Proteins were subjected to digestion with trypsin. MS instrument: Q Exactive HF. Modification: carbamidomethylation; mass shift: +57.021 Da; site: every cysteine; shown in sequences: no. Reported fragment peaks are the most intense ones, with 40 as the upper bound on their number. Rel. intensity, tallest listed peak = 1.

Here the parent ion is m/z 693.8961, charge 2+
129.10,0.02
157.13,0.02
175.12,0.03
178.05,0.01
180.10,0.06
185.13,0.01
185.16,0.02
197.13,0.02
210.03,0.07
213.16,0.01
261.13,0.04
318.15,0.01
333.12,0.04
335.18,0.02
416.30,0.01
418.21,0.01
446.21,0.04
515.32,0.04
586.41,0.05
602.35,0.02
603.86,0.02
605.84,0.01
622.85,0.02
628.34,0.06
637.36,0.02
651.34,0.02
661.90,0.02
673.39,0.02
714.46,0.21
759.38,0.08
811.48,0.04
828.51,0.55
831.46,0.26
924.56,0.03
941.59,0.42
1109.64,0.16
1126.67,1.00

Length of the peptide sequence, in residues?
13 residues in total.

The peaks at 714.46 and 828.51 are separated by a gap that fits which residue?
The distance between the peaks is 114.05, which fits the residue mass of asparagine (N), 114.04.

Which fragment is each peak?
175.12,y_1
416.30,y_3
586.41,y_5
714.46,y_7
828.51,y_8
941.59,y_9
1126.67,y_11
637.36,y_12²⁺
261.13,b_2
318.15,b_3
446.21,b_4
811.48,y_8-NH3
924.56,y_9-NH3
1109.64,y_11-NH3
197.13,b_2-CH4SO
418.21,a_4
661.90,precursor-CH4SO²⁺
333.12,int(M(+15.99)GQ)

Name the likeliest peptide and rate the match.
IM(+15.99)GQINGAGLIKR (near certain, 99%)

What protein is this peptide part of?
Long-chain-fatty-acid--CoA ligase (CHLRE_13g566650v5, A0A2K3CZB0), residues 334 to 346.

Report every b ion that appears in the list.
b2, b3 and b4.